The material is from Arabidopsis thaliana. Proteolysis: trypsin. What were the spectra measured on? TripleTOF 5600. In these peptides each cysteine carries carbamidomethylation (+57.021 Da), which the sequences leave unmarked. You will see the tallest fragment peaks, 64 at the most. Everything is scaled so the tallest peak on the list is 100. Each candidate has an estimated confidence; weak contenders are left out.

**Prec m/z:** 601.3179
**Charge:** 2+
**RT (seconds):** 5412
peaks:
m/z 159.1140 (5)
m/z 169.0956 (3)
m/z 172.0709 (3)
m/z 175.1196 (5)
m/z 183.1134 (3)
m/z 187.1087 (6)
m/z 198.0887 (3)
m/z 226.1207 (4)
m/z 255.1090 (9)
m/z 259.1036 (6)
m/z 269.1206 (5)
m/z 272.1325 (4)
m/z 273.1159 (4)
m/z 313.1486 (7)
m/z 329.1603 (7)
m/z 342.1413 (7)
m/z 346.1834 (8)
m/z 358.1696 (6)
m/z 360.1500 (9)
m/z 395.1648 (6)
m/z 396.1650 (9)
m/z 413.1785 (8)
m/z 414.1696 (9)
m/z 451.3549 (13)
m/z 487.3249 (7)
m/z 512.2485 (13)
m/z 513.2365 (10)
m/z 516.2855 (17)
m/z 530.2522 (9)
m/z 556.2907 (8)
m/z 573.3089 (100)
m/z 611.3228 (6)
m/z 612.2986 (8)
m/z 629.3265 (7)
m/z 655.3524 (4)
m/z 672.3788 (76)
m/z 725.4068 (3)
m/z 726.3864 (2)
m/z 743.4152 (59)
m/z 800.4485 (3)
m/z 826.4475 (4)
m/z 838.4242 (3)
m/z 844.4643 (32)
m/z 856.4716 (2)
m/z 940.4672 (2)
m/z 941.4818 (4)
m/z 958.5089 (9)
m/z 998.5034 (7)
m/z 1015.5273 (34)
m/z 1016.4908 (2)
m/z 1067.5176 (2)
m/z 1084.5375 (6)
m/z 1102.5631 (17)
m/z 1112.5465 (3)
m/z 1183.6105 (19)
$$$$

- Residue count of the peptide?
  Its length is 13 residues.

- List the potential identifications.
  {"VSGNTAVGGLGNR": "very strong, 99%"}

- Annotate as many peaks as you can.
  159.1140 = a2; 169.0956 = b2-18; 172.0709 = internal GN; 175.1196 = y1; 187.1087 = b2; 226.1207 = b3-18; 259.1036 = internal SGN; 272.1325 = y2-17; 329.1603 = y3-17; 346.1834 = y3; 358.1696 = b4; 360.1500 = internal SGNT; 512.2485 = b6-18; 513.2365 = b6-17; 516.2855 = y5; 530.2522 = b6; 556.2907 = y6-17; 573.3089 = y6; 611.3228 = b7-18; 612.2986 = b7-17; 629.3265 = b7; 655.3524 = y7-17; 672.3788 = y7; 726.3864 = y8-17; 743.4152 = y8; 826.4475 = y9-18; 844.4643 = y9; 941.4818 = y10-17; 958.5089 = y10; 998.5034 = y11-17; 1015.5273 = y11; 1084.5375 = y12-18; 1102.5631 = y12

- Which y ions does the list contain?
  y1, y3, y5, y6, y7, y8, y9, y10, y11 and y12.

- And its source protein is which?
  Phosphatidylinositol 3-and 4-kinase family protein with FAT domain-containing protein (TRA1A, F4IPJ1), residues 2892 to 2904; the same sequence is also encoded elsewhere (other genes: 2).